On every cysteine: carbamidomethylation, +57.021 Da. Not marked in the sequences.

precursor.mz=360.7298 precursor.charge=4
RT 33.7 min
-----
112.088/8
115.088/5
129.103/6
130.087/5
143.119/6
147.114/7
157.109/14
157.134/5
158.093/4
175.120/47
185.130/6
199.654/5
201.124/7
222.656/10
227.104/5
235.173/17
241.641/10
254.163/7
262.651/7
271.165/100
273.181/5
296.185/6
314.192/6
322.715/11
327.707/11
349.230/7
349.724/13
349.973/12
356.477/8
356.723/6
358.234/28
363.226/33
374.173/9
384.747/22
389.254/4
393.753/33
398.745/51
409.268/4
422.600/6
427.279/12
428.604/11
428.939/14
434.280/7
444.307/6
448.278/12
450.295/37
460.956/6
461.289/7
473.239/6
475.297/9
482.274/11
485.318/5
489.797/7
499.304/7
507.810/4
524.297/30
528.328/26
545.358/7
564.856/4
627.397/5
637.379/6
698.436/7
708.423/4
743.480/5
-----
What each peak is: 112.088 [immonium R-NH3]; 157.109 [b2(2+)]; 157.134 [int. LA-CO]; 158.093 [y1-NH3]; 175.120 [y1]; 185.130 [int. LA]; 201.124 [int. VT]; 222.656 [y3(2+)]; 262.651 [b4-NH3(2+)]; 271.165 [b4(2+)]; 273.181 [y4(2+)]; 296.185 [b2-NH3]; 314.192 [y2-NH3]; 322.715 [y5(2+)]; 327.707 [b5(2+)]; 349.230 [y6-H2O(2+)]; 349.724 [y6-NH3(2+)]; 356.477 [p-NH3(4+)]; 358.234 [y6(2+)]; 363.226 [b6(2+)]; 384.747 [y7-H2O(2+)]; 393.753 [y7(2+)]; 398.745 [b7(2+)]; 409.268 [b3-NH3]; 422.600 [b11(3+)]; 427.279 [y3-NH3]; 428.604 [y11(3+)]; 428.939 [y11(3+) isotope]; 444.307 [y3]; 448.278 [b8(2+)]; 450.295 [y8(2+)]; 489.797 [b9-H2O(2+)]; 507.810 [y9(2+)]; 524.297 [b4-NH3]; 528.328 [y4-NH3]; 545.358 [y4]; 627.397 [y5-NH3]; 637.379 [b5-NH3]; 698.436 [y6-NH3]; 708.423 [b6-NH3]
Interpretation: RRLDLAAVTLRR
Chance of being right: 99%
Modifications: none
Elemental formula: C61H114N24O16
Calculated monoisotopic mass: 1438.8845 Da
Intensity explained: 79%
Stretches of unproven order: L10-R11

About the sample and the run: Organism(s): Homo sapiens. The technique used to fragment the peptides was HCD.